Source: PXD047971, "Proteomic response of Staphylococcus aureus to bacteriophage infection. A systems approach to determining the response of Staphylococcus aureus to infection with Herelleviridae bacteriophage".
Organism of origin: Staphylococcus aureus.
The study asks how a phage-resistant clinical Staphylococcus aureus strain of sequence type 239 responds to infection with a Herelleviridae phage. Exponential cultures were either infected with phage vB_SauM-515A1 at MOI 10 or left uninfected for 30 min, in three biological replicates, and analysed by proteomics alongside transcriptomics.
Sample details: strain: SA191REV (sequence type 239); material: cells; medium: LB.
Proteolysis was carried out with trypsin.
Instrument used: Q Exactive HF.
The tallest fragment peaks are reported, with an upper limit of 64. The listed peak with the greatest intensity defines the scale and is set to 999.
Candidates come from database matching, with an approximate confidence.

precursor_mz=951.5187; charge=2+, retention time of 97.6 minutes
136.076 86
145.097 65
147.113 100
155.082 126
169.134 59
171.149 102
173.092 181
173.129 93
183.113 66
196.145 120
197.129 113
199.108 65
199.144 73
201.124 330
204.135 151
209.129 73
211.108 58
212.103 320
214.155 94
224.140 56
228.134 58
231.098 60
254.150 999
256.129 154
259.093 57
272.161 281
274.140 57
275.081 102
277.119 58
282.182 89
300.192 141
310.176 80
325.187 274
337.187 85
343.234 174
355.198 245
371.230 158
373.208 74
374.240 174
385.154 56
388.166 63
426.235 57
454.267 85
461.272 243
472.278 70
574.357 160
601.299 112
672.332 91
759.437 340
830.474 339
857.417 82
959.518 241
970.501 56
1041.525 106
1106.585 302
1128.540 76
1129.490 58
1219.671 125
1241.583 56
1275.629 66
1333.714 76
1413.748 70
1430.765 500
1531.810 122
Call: ATVVTPNLFEAGQLSGLGK
Assignment confidence: secure, 99%
Theoretical neutral mass: 1901.0258 Da
Precursor mass error: -1.6 ppm
Intensity explained: 75%
Peak annotations:
- b3-H2O, 254.150
- y14, 1430.765
- y8, 759.437
- y9, 830.474
- internal-TV, 201.124
- internal-PN, 212.103
- y11, 1106.585
- b3, 272.161
- internal-PNL, 325.187
- y5, 461.272
- y10, 959.518
- b2, 173.092
- y4, 374.240
- a4, 343.234
- y6, 574.357
- b4, 371.230
- y2, 204.135
- y3-NH3, 300.192
- b2-H2O, 155.082
- y12, 1219.671
- y15, 1531.810
- internal-PNLFE, 601.299
- internal-VV-CO, 171.149
- y1, 147.113
- internal-TV-CO, 173.129
- internal-PNLFEA, 672.332
- b5-H2O, 454.267
- y13, 1333.714
- internal-VV, 199.144
- b5, 472.278
- y14-NH3, 1413.748
- internal-TV-H2O, 183.113
- internal-TP, 199.108
- a2, 145.097
- internal-NL, 228.134
- internal-FE, 277.119
- internal-TPNL, 426.235